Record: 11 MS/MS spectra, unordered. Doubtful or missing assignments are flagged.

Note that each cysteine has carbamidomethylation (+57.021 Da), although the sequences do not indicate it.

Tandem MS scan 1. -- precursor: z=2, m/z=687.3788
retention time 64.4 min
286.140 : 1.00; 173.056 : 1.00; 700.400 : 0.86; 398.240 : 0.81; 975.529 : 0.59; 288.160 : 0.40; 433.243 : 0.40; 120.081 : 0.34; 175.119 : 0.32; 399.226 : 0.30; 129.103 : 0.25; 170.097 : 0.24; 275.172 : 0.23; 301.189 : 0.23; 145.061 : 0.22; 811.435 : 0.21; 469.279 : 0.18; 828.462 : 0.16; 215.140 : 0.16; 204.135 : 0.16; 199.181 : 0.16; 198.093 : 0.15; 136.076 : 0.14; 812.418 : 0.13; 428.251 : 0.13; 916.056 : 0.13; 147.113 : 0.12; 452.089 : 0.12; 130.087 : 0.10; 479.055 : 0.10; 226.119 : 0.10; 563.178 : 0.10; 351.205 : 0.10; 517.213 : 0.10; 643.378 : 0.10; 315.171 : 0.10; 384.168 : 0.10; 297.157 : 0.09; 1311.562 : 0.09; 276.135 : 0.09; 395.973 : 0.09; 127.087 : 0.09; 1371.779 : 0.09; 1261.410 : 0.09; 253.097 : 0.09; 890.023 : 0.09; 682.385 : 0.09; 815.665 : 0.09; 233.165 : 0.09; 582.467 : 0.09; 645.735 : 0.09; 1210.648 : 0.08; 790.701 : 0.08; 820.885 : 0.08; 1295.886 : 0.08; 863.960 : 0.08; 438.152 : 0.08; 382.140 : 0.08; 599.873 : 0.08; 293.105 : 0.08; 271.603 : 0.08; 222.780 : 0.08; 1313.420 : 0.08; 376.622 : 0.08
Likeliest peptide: [Carbamyl]-EIIFQGPISAAGK, probability 99%
PTMs: carbamylation on the N-terminus
Chemical formula: C62H100N16O19
Share of listed intensity explained: 50%
Peaks accounted for: 147.113 = y1, 204.135 = y2, 275.172 = y3, 433.243 = y5, 643.378 = y7, 700.400 = y8, 828.462 = y9, 975.529 = y10, 173.056 = b1, 286.140 = b2, 399.226 = b3, 129.103 = y1-H2O, 130.087 = y1-NH3, 682.385 = y8-H2O, 811.435 = y9-NH3, 145.061 = a1, 276.135 = int. FQ, 120.081 = Imm-F

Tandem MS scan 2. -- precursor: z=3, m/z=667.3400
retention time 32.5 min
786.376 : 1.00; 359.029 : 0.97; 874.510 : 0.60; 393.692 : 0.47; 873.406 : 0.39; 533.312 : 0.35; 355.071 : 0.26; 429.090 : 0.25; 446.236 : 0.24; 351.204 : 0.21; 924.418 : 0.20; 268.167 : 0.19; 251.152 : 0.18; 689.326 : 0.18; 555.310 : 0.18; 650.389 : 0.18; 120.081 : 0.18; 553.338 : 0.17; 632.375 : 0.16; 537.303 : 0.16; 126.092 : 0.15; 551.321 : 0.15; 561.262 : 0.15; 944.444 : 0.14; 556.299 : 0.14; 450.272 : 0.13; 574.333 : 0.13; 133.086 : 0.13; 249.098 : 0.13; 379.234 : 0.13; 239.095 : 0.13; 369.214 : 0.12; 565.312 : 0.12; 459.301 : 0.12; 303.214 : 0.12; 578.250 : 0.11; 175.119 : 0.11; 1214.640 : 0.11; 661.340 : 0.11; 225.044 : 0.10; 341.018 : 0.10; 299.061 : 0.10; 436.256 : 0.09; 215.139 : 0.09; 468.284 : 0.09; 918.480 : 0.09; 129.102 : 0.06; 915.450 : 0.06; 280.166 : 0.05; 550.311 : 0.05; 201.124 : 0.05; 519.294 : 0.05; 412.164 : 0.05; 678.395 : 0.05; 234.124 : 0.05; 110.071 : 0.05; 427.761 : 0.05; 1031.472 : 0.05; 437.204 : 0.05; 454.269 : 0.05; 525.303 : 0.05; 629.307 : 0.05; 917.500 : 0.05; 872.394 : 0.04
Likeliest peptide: [Acetyl]-KPEKPLFSSASPQDSSPR, probability 90%
PTMs: acetylation on the N-terminus
Chemical formula: C87H138N24O30
Share of listed intensity explained: 37%
Peaks accounted for: 175.119 = y1, 446.236 = y4, 561.262 = y5, 689.326 = y6, 786.376 = y7, 393.692 = y7 2+, 873.406 = y8, 437.204 = y8 2+, 944.444 = y9, 1031.472 = y10, 915.450 = y17 2+, 268.167 = b2, 525.303 = b4, 1214.640 = b11, 555.310 = b10-H2O 2+, 369.214 = a3, 661.340 = parent-H2O 3+, 468.284 = int. EKPL, 120.081 = Imm-F

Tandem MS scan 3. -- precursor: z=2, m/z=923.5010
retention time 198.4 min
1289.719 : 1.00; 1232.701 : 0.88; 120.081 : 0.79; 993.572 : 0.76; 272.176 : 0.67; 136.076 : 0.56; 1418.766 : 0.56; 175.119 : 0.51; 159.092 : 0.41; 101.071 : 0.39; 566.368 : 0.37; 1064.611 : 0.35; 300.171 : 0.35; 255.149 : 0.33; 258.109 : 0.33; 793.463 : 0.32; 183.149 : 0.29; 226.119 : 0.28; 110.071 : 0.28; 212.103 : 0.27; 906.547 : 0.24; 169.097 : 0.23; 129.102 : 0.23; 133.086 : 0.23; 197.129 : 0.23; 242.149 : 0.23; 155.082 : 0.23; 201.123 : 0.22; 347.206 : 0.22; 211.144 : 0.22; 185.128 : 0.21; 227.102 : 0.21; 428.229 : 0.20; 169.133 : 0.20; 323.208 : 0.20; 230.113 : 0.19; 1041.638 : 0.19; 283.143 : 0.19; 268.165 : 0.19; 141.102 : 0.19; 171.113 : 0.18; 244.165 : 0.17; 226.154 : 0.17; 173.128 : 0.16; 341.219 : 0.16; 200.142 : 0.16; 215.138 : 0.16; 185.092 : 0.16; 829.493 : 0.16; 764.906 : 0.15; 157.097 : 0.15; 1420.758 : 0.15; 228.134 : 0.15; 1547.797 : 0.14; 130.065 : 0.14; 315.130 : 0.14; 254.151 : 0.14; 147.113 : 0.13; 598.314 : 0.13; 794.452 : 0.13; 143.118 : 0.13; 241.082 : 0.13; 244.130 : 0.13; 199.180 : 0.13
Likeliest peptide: WLQEGPAASLSFLVATR, probability 99%
PTMs: none
Chemical formula: C85H132N22O24
Share of listed intensity explained: 60%
Peaks accounted for: 175.119 = y1, 347.206 = y3, 793.463 = y7, 906.547 = y8, 993.572 = y9, 1064.611 = y10, 1232.701 = y12, 1289.719 = y13, 1418.766 = y14, 300.171 = b2, 428.229 = b3, 764.906 = y15-H2O 2+, 272.176 = a2, 141.102 = int. PA-CO, 143.118 = int. VA-CO, 155.082 = int. GP, 169.097 = int. PA, 171.113 = int. VA, 173.128 = int. SL-CO, 201.123 = int. SL, 212.103 = int. AAS-H2O, 226.119 = int. GPA, 230.113 = int. AAS, 242.149 = int. LQ, 258.109 = int. QE, 315.130 = int. QEG, 101.071 = Imm-Q, 120.081 = Imm-F, 159.092 = Imm-W

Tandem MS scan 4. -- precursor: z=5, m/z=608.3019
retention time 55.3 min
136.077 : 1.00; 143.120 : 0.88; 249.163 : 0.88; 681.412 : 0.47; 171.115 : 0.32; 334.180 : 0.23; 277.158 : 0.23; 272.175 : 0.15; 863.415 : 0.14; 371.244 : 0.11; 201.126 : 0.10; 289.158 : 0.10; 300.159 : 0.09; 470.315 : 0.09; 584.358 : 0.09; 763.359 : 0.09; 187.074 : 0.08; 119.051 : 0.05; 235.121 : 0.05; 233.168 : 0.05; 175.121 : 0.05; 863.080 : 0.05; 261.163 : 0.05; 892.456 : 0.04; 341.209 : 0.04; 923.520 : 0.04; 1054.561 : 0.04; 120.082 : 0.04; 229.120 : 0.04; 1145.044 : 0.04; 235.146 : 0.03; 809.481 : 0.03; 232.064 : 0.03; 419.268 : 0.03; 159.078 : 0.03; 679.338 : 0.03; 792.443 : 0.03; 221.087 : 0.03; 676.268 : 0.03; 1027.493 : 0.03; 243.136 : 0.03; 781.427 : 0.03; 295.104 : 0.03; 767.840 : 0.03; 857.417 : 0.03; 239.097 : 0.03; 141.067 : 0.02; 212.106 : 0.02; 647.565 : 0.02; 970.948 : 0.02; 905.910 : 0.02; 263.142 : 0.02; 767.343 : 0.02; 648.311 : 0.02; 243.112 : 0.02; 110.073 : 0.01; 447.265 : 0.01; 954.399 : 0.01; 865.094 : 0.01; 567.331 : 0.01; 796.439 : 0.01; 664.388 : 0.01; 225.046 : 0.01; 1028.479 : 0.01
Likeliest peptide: [Acetyl]-AVYLGELPHDQDVVEYIMNQPNVVPR, probability 90%
PTMs: acetylation on the N-terminus
Chemical formula: C136H209N35O42S
Share of listed intensity explained: 39%
Peaks accounted for: 175.121 = y1, 272.175 = y2, 371.244 = y3, 470.315 = y4, 584.358 = y5, 681.412 = y6, 341.209 = y6 2+, 809.481 = y7, 923.520 = y8, 1054.561 = y9, 567.331 = y5-NH3, 664.388 = y6-NH3, 792.443 = y7-NH3, 300.159 = int. LGE, 334.180 = int. YLG, 110.073 = Imm-H, 136.077 = Imm-Y

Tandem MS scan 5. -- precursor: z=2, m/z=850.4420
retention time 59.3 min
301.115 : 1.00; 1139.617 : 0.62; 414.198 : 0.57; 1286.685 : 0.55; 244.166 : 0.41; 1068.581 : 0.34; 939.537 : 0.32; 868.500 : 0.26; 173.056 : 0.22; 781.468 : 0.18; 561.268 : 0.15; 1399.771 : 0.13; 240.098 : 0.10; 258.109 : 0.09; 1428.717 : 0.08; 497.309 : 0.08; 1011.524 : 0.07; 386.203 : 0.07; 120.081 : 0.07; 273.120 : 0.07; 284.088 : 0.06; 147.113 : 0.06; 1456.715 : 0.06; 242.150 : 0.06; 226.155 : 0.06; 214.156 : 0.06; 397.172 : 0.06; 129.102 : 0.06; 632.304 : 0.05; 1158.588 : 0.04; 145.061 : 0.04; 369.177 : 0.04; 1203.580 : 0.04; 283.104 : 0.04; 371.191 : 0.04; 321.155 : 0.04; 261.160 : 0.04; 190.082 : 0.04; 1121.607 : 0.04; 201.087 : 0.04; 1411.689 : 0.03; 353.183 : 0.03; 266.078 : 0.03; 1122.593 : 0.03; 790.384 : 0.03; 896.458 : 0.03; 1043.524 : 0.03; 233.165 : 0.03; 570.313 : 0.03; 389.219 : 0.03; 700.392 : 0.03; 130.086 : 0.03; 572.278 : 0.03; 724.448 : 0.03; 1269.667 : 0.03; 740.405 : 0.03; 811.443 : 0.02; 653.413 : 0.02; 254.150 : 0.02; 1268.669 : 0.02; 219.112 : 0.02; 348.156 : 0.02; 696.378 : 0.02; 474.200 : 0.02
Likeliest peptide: [Carbamyl]-EQLFAEASGARPGVPK, probability 99%
PTMs: carbamylation on the N-terminus
Chemical formula: C74H118N22O24
Share of listed intensity explained: 89%
Peaks accounted for: 147.113 = y1, 244.166 = y2, 497.309 = y5, 653.413 = y6, 724.448 = y7, 781.468 = y8, 868.500 = y9, 939.537 = y10, 1068.581 = y11, 1139.617 = y12, 570.313 = y12 2+, 1286.685 = y13, 1399.771 = y14, 700.392 = y14 2+, 173.056 = b1, 301.115 = b2, 414.198 = b3, 561.268 = b4, 632.304 = b5, 1203.580 = b11, 1456.715 = b14, 129.102 = y1-H2O, 130.086 = y1-NH3, 226.155 = y2-H2O, 1121.607 = y12-H2O, 1122.593 = y12-NH3, 1268.669 = y13-H2O, 1269.667 = y13-NH3, 283.104 = b2-H2O, 284.088 = b2-NH3, 397.172 = b3-NH3, 145.061 = a1, 273.120 = a2, 386.203 = a3, 1428.717 = a14, 201.087 = int. AE, 214.156 = int. QL-CO, 219.112 = int. FA, 233.165 = int. LF-CO, 242.150 = int. QL, 254.150 = int. PGV, 261.160 = int. LF, 348.156 = int. FAE, 389.219 = int. QLF, 120.081 = Imm-F

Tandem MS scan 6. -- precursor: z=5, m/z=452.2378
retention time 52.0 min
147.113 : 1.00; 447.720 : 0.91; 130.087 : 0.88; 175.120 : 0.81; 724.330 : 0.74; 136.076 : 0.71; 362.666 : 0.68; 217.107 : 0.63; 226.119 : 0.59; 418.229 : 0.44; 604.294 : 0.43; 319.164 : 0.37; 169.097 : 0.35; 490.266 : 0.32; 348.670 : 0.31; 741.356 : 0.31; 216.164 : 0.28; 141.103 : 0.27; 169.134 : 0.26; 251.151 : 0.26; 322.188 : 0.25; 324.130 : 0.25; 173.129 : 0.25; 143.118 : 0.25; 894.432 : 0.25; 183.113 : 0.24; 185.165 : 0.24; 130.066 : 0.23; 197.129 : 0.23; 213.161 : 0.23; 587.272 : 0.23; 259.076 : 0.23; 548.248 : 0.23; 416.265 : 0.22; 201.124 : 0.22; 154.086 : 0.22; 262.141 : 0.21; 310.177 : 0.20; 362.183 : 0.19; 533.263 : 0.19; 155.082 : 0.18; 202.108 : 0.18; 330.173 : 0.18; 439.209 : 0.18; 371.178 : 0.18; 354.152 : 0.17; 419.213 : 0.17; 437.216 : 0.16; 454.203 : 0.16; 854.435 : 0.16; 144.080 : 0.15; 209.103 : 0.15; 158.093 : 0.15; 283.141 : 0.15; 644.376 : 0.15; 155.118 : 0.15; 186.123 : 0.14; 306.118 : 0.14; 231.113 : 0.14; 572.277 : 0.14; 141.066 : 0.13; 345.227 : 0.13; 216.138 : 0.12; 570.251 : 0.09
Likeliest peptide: KAEEEHLGILGPQLHADVGDK via the M+1 peak, probability 85%
PTMs: none
Chemical formula: C98H158N28O33
Share of listed intensity explained: 52%
Peaks accounted for: 147.113 = y1, 262.141 = y2, 319.164 = y3, 418.229 = y4, 533.263 = y5, 604.294 = y6, 741.356 = y7, 371.178 = y7 2+, 854.435 = y8, 587.272 = b5, 724.330 = b6, 362.666 = b6 2+, 419.213 = b7 2+, 894.432 = b8, 447.720 = b8 2+, 130.087 = y1-NH3, 183.113 = b2-NH3, 570.251 = b5-NH3, 354.152 = b6-NH3 2+, 439.209 = b8-NH3 2+, 155.082 = int. GP, 209.103 = int. HA, 226.119 = int. PQ, 251.151 = int. HL, 283.141 = int. GPQ, 322.188 = int. LHA, 324.130 = int. HAD, 437.216 = int. EHLG

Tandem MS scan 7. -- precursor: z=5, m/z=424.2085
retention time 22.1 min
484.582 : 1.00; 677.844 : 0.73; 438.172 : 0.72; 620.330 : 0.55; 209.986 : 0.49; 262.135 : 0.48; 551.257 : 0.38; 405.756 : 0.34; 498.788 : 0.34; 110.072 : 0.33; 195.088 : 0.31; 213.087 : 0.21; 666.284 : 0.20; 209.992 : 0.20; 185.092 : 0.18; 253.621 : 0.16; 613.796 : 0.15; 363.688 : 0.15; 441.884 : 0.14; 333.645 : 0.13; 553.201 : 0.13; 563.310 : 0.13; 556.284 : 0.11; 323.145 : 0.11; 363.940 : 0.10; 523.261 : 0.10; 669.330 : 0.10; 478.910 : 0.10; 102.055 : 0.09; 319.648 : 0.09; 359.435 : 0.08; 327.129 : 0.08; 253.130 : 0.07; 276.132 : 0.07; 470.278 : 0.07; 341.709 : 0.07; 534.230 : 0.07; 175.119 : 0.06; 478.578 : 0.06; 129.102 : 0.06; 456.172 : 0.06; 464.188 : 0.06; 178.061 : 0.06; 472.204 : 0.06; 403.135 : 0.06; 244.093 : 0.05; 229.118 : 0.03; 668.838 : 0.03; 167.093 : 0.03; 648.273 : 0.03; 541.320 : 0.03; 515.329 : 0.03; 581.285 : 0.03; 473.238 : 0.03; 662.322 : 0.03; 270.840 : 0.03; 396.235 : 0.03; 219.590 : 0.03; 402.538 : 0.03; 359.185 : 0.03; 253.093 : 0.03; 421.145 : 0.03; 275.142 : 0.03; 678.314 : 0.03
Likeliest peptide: GHQDLDPDNEGELRHTRK, probability 99%
PTMs: none
Chemical formula: C86H137N31O32
Share of listed intensity explained: 68%
Peaks accounted for: 541.320 = y4, 405.756 = y6 2+, 270.840 = y6 3+, 470.278 = y7 2+, 498.788 = y8 2+, 563.310 = y9 2+, 620.330 = y10 2+, 677.844 = y11 2+, 484.582 = y12 3+, 195.088 = b2, 323.145 = b3, 438.172 = b4, 219.590 = b4 2+, 551.257 = b5, 276.132 = b5 2+, 666.284 = b6, 333.645 = b6 2+, 129.102 = y1-H2O, 668.838 = y11-H2O 2+, 669.330 = y11-NH3 2+, 421.145 = b4-NH3, 534.230 = b5-NH3, 648.273 = b6-H2O, 167.093 = a2, 523.261 = a5, 185.092 = int. DP-CO, 213.087 = int. DP, 229.118 = int. DL, 244.093 = int. QD, 327.129 = int. PDN, 456.172 = int. PDNE, 472.204 = int. QDLD, 102.055 = Imm-E, 110.072 = Imm-H

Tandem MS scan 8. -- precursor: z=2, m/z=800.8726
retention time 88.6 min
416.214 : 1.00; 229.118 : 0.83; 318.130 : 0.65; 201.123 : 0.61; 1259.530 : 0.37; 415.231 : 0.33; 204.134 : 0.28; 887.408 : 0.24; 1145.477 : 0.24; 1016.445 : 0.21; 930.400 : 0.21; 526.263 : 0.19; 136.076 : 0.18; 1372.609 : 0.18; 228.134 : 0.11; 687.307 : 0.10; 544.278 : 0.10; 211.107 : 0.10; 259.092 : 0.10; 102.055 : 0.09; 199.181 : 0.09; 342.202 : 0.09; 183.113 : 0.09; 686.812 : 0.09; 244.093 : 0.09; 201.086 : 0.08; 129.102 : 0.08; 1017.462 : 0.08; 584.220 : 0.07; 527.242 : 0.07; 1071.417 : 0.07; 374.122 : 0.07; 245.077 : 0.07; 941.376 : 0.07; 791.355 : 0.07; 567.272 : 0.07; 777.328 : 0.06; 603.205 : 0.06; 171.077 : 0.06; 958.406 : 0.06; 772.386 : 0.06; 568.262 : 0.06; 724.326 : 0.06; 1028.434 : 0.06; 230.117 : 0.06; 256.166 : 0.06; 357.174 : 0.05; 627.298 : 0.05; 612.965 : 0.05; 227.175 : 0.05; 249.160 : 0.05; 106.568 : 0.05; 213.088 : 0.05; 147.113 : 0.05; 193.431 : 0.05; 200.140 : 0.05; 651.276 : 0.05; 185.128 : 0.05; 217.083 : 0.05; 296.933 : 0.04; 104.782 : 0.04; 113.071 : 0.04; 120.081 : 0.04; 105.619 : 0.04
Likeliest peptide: EVLNEEDEVQPN[Deamidated]GK, probability 98%
PTMs: deamidation on N12
Chemical formula: C66H105N17O29
Share of listed intensity explained: 66%
Peaks accounted for: 147.113 = y1, 204.134 = y2, 416.214 = y4, 544.278 = y5, 772.386 = y7, 887.408 = y8, 1016.445 = y9, 1145.477 = y10, 1259.530 = y11, 1372.609 = y12, 686.812 = y12 2+, 229.118 = b2, 342.202 = b3, 958.406 = b8, 129.102 = y1-H2O, 527.242 = y5-NH3, 211.107 = b2-H2O, 567.272 = b5-H2O, 568.262 = b5-NH3, 941.376 = b8-NH3, 102.055 = a1, 201.123 = a2, 930.400 = a8, 200.140 = int. LN-CO, 213.088 = int. PN[Deamidated], 217.083 = int. ED-CO, 228.134 = int. LN, 244.093 = int. NE, 245.077 = int. ED, 259.092 = int. EE, 357.174 = int. LNE, 687.307 = y12 2+ iso1

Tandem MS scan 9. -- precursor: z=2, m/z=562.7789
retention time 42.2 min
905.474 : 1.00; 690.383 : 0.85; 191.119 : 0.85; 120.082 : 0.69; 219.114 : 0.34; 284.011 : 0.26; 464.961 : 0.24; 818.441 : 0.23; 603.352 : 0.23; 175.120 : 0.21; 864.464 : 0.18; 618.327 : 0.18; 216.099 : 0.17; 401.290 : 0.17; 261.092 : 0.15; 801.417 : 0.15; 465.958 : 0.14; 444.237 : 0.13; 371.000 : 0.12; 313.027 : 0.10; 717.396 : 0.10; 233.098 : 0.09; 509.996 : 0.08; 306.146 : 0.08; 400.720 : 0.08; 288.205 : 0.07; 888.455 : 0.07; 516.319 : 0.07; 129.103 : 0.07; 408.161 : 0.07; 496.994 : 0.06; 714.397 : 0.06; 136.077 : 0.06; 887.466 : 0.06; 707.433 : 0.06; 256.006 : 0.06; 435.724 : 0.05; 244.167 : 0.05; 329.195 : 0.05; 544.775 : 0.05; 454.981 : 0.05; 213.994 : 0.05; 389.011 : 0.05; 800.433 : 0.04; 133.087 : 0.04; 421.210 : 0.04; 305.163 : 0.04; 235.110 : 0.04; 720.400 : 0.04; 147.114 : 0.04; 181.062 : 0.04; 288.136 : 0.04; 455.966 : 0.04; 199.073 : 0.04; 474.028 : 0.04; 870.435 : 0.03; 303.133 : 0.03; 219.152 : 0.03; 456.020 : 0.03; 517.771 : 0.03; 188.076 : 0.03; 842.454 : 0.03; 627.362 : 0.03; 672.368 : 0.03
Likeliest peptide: AFSQSSDLIR via the M+1 peak, probability 90%
PTMs: none
Chemical formula: C48H78N14O17
Share of listed intensity explained: 66%
Peaks accounted for: 175.120 = y1, 288.205 = y2, 401.290 = y3, 516.319 = y4, 603.352 = y5, 690.383 = y6, 818.441 = y7, 905.474 = y8, 219.114 = b2, 306.146 = b3, 672.368 = y6-H2O, 800.433 = y7-H2O, 801.417 = y7-NH3, 400.720 = y7-H2O 2+, 887.466 = y8-H2O, 888.455 = y8-NH3, 444.237 = y8-H2O 2+, 517.771 = y9-H2O 2+, 288.136 = b3-H2O, 191.119 = a2, 216.099 = int. SQ, 235.110 = int. FS, 303.133 = int. SQS, 120.082 = Imm-F

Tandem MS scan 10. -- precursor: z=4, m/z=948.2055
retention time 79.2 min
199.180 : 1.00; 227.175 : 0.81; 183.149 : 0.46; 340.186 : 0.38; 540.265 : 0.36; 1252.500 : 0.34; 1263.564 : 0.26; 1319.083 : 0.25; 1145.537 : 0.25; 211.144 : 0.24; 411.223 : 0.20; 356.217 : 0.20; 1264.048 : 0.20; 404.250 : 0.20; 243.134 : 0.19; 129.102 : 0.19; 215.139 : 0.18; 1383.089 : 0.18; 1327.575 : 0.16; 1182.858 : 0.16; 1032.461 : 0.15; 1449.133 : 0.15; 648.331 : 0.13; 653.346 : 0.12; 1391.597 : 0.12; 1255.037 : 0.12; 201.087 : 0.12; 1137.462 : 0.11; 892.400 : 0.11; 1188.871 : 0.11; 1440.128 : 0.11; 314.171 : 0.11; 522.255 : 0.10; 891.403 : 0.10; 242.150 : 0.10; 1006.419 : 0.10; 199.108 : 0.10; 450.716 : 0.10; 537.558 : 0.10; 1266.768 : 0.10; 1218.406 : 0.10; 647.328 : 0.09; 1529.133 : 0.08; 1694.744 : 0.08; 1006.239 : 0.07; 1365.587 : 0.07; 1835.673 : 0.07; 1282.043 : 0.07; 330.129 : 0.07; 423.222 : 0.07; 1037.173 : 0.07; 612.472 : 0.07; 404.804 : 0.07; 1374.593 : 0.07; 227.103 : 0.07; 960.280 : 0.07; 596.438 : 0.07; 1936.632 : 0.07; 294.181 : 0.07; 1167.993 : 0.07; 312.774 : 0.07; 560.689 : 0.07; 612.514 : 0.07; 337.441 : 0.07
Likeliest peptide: LLEPLEAEIQQGVNLKEEDFNKDMN[Deamidated]EDNEGTVK, probability 90%
PTMs: deamidation on N25
Chemical formula: C161H257N41O62S
Share of listed intensity explained: 72%
Peaks accounted for: 404.250 = y4, 647.328 = y6, 891.403 = y8, 1006.419 = y9, 1137.462 = y10, 1252.500 = y11, 1263.564 = y22 2+, 1327.575 = y23 2+, 1032.461 = y27 3+, 1145.537 = y30 3+, 227.175 = b2, 356.217 = b3, 129.102 = y1-H2O, 1255.037 = y22-NH3 2+, 1319.083 = y23-NH3 2+, 1383.089 = y24-NH3 2+, 199.180 = a2, 183.149 = int. PL-CO, 199.108 = int. EP-CO, 201.087 = int. EA, 211.144 = int. PL, 215.139 = int. LE-CO, 227.103 = int. EP, 242.150 = int. IQ, 243.134 = int. LE, 314.171 = int. LEA, 330.129 = int. EAE, 340.186 = int. LEP, 411.223 = int. PLEA, 540.265 = int. PLEAE, 653.346 = int. PLEAEI, 892.400 = y8 iso1

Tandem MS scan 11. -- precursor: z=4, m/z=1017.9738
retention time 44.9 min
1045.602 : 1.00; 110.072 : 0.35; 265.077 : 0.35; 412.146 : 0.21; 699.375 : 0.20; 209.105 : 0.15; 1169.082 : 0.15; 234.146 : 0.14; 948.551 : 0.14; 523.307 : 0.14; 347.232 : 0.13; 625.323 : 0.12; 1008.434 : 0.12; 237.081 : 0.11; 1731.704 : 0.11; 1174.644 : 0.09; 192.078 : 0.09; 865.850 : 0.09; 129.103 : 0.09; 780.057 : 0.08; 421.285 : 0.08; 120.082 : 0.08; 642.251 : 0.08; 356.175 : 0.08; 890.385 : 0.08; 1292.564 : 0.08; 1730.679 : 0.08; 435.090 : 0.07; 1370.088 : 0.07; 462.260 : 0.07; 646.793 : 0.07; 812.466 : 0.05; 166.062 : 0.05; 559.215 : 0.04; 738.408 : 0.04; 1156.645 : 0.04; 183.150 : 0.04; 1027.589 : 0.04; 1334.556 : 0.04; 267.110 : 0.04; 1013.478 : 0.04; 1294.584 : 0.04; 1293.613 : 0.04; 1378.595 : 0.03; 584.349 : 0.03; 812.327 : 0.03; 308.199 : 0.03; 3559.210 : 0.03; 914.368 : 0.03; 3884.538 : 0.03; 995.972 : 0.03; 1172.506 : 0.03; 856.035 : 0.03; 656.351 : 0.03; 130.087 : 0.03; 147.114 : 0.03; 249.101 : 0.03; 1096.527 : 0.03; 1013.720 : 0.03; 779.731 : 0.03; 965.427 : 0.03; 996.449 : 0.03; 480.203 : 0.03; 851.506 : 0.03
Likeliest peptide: AHFFTQ[Deamidated]GSAHSDTTADPACHASSSLTAHEPPLLYDLSK, probability 60%; alternatively AHFFTQGSAHSDTTADPACHASSSLTAHEPPLLYDLSK via the M+1 peak, probability 30%
A deamidated peptide is hard to tell from a heavier isotope of the unmodified one.
Peaks accounted for for the leading candidate: 147.114 = y1, 234.146 = y2, 347.232 = y3, 462.260 = y4, 625.323 = y5, 738.408 = y6, 948.551 = y8, 1045.602 = y9, 523.307 = y9 2+, 1174.644 = y10, 656.351 = y11 2+, 209.105 = b2, 356.175 = b3, 129.103 = y1-H2O, 130.087 = y1-NH3, 1027.589 = y9-H2O, 1156.645 = y10-H2O, 1013.478 = parent-H2O 4+, 1013.720 = parent-NH3 4+, 249.101 = int. HE-H2O, 267.110 = int. HE, 308.199 = int. PPL, 421.285 = int. PPLL, 584.349 = int. PPLLY, 699.375 = int. PPLLYD, 110.072 = Imm-H, 120.082 = Imm-F

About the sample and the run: The sample derives from Homo sapiens. The proteins had been digested by trypsin. Note that fragmentation was by HCD.